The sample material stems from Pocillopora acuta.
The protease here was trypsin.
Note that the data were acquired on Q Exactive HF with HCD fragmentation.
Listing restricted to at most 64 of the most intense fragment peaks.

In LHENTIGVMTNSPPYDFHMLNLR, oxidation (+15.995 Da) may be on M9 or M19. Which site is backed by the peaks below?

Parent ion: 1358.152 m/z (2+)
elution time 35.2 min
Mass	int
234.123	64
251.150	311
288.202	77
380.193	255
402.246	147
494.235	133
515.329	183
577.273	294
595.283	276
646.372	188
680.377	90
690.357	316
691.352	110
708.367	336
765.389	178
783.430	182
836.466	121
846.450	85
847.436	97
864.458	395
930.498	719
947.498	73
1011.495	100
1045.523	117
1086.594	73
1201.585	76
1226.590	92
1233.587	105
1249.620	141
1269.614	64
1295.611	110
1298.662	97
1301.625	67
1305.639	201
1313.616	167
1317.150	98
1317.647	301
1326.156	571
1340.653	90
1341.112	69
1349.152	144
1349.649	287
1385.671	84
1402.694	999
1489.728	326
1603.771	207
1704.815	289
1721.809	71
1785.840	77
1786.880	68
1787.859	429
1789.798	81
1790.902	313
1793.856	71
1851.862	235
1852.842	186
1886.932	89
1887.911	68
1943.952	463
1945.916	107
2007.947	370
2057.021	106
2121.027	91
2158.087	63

M9 fits y(7) at 930.498, y(11) at 1402.694 and y(12) at 1489.728; the alternative, M19, fails to. The modified site is M9, giving LHENTIGVM(+15.99)TNSPPYDFHMLNLR.

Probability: 99%
Fragment annotation: 288.202 -> y(2); 402.246 -> y(3); 515.329 -> y(4); 646.372 -> y(5); 783.430 -> y(6); 930.498 -> y(7); 1045.523 -> y(8); 1305.639 -> y(10); 1402.694 -> y(11); 1489.728 -> y(12); 1603.771 -> y(13); 1704.815 -> y(14); 1851.862 -> y(15); 2007.947 -> y(17); 2121.027 -> y(18); 251.150 -> b(2); 380.193 -> b(3); 494.235 -> b(4); 595.283 -> b(5); 708.367 -> b(6); 765.389 -> b(7); 864.458 -> b(8); 1011.495 -> b(9); 1226.590 -> b(11); 1313.616 -> b(12); 1385.671 -> y(11)-NH3; 1787.859 -> y(15)-CH4SO; 1886.932 -> y(16)-CH4SO; 1943.952 -> y(17)-CH4SO; 2057.021 -> y(18)-CH4SO; 2158.087 -> y(19)-CH4SO; 577.273 -> b(5)-H2O; 690.357 -> b(6)-H2O; 846.450 -> b(8)-H2O; 847.436 -> b(8)-NH3; 947.498 -> b(9)-CH4SO; 1249.620 -> b(12)-CH4SO; 1295.611 -> b(12)-H2O; 1721.809 -> b(16)-CH4SO; 680.377 -> a(6); 836.466 -> a(8); 1326.156 -> precursor-CH4SO^2+; 1349.152 -> precursor-H2O^2+; 1349.649 -> precursor-NH3^2+